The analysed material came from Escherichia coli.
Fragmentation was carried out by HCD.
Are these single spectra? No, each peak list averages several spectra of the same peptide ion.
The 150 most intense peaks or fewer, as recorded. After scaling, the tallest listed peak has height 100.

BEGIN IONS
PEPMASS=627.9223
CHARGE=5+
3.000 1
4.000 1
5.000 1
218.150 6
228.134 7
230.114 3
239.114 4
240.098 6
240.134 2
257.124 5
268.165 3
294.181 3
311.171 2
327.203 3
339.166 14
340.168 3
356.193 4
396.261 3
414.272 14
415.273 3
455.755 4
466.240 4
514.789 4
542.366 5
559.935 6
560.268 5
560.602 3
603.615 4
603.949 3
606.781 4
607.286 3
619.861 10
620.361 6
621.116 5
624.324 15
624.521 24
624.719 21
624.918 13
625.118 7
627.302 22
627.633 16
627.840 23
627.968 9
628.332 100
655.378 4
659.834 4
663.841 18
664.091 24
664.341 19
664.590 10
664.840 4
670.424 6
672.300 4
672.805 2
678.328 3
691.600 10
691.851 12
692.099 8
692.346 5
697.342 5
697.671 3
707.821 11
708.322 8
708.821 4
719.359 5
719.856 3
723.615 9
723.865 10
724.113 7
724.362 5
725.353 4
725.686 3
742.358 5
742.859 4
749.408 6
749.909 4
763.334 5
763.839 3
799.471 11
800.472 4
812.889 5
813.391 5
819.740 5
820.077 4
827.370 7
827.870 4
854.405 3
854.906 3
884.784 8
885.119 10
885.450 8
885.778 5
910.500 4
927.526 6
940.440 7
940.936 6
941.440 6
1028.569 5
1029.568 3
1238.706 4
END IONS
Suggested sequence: QVQQPVMDRYQQHGMAPLTQEQKPVAK (0.99)
Formula: C135H219N41O41S2
Monoisotopic mass: 3134.5754 Da
Protein: Cell division protein FtsZ (ftsZ, P0A9A6)
Location: 330-356
Taxon: Escherichia coli
Residues whose order the peaks leave open: Q1-V2, P5-H13, G14-M15, P17-L18, P24-V25, A26-K27
Marked peaks: 218.15 y(2), 228.13 b(2), 230.11 internal TQ, 257.12 internal QQ, 268.17 internal PVA, 327.20 y(6)-NH3++, 339.17 b(3)-NH3, 340.17 b(3)-NH3 isotope, 356.19 b(3), 396.26 y(4)-H2O, 414.27 y(4), 415.27 y(4) isotope, 455.76 y(8)-NH3++, 466.24 b(4)-H2O, 514.79 y(9)++, 542.37 y(5), 619.86 y(11)++, 620.36 y(11)++ isotope, 624.32 parent-H2O^5, 624.52 parent-NH3^5, 624.72 parent-NH3^5 isotope, 624.92 parent-NH3^5 2nd isotope, 625.12 parent-NH3^5 3rd isotope, 655.38 y(12)++, 670.42 y(6), 678.33 b(11)-H2O++, 697.34 internal PLTQEQ, 742.36 b(12)-H2O++, 742.86 b(12)-H2O++ isotope, 749.41 y(14)++, 749.91 y(14)++ isotope, 799.47 y(7), 800.47 y(7) isotope, 884.78 y(23)+++, 885.12 y(23)+++ isotope, 885.45 y(23)+++ 2nd isotope, 885.78 y(23)+++ 3rd isotope, 910.50 y(8)-NH3, 927.53 y(8), 1028.57 y(9), 1029.57 y(9) isotope, 1238.71 y(11)